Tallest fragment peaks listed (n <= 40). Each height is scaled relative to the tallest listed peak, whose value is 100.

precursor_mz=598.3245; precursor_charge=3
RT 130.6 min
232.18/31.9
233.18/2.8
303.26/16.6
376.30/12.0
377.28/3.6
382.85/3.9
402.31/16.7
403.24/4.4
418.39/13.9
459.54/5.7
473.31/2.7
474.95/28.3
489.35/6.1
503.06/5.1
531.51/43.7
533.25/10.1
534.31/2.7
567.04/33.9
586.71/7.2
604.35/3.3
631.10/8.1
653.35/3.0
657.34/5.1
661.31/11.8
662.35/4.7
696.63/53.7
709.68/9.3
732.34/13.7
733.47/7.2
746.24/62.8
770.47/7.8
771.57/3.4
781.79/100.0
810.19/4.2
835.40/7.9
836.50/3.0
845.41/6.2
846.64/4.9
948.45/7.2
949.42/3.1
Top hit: [+229.1629]-GGEYQALLAQMVAGR
ID confidence: 99%
Runners-up: none
Modified residues: a TMT 6/10/11-plex tag on the N-terminus
Calculated mass: 1791.9504 Da
Precursor error: +0.7 ppm
Explained intensity: 85%
Protein's organism: Paratrimastix pyriformis
Observed mass: 1791.952 Da
Matched peaks:
232.18	y2+
303.26	y3+
402.31	y4+
403.24	y4+ iso1
418.39	b6++
473.31	b3+
474.95	b7++
531.51	b8++
533.25	y5+
534.31	y5+ iso1
567.04	b9++
631.10	b10++
661.31	y6+
662.35	y6+ iso1
696.63	b11++
732.34	y7+
733.47	y7+ iso1
746.24	b12++
781.79	b13++
835.40	b6+
836.50	b6+ iso1
845.41	y8+
948.45	b7+
949.42	b7+ iso1

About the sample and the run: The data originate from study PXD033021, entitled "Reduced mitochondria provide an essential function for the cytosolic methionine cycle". The sample under study is from Paratrimastix pyriformis. Recorded for this sample: material: cells; tmt channels: differential centrifugation subcellular fractions (LOPIT). Proteins were cut into peptides with trypsin. The spectra come from Orbitrap Fusion, and fragmentation was by CID. Fragments were measured at unit resolution, so match them within 0.5 m/z.